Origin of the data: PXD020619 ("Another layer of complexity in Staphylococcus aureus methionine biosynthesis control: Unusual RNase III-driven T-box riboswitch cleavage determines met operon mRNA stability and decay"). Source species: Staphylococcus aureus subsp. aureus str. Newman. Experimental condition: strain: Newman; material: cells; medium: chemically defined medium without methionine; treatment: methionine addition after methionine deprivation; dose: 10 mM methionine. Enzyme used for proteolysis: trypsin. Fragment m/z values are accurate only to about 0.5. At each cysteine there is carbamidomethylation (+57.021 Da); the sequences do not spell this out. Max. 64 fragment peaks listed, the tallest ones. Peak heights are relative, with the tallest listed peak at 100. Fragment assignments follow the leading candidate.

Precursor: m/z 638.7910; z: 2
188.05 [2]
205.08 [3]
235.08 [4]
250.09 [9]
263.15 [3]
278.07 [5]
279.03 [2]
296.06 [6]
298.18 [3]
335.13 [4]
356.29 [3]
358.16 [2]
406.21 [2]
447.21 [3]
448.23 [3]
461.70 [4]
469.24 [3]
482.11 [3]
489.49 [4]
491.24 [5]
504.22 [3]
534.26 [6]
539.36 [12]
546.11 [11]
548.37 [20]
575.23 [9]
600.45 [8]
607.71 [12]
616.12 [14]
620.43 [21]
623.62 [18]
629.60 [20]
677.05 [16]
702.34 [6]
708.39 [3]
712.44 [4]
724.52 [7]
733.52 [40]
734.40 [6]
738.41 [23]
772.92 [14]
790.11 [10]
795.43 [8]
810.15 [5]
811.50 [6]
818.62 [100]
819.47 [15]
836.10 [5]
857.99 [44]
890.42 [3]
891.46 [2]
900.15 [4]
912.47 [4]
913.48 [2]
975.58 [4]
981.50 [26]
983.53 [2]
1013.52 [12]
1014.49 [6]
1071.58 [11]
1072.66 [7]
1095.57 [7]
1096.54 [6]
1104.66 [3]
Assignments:
296.06,y2
482.11,y3
539.36,y4
702.34,y5
504.22,b4
575.23,b5
738.41,b6
795.43,b7
981.50,b8
1095.57,b9
548.37,b9^2
278.07,y2-H2O
358.16,b3-NH3
629.60,prec-H2O^2
1096.54,b9 isotope
Top candidate: ARFEAYGWNY - very high
Chemical formula: C61H77N15O16; Theoretical neutral mass: 1275.5673 Da; Backbone bonds with an ion: 6 of 9; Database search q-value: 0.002; Taxon: Staphylococcus aureus; Measured neutral mass: 1275.567 Da; Residues whose order the peaks leave open: A1-E4